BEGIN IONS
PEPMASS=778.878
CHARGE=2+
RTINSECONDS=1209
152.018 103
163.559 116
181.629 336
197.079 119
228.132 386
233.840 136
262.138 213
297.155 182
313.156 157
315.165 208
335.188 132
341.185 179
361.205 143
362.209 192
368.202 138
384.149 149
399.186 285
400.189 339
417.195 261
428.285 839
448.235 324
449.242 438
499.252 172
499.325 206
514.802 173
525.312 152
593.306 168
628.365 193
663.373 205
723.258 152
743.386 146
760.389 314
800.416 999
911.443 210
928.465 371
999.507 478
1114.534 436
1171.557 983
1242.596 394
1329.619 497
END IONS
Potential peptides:
1. LNSAGDAQGDEAPALK (0.99)
Calculated mass: 1555.7478 Da
Matched intensity: 56%
Bonds covered: 11 of 15
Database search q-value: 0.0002
From protein: Endoplasmic reticulum transmembrane helix translocase (SPF1, P39986)
Protein positions: 939-954
Peptide ends: one end was not made by the enzyme
Annotation: 800.416 y8 | 1171.557 y12 | 428.285 y4 | 1329.619 y14 | 999.507 y10 | 1114.534 y11 | 1242.596 y13 | 228.132 b2 | 928.465 y9 | 911.443 y9-NH3 | 315.165 b3 | 499.325 y5 | 628.365 y6 | 297.155 b3-H2O | 743.386 y7

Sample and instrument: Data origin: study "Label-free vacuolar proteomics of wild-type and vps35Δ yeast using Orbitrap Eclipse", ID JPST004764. Source species: Saccharomyces cerevisiae. Proteins were subjected to digestion with trypsin. Fragmentation: HCD; instrument: Orbitrap Eclipse.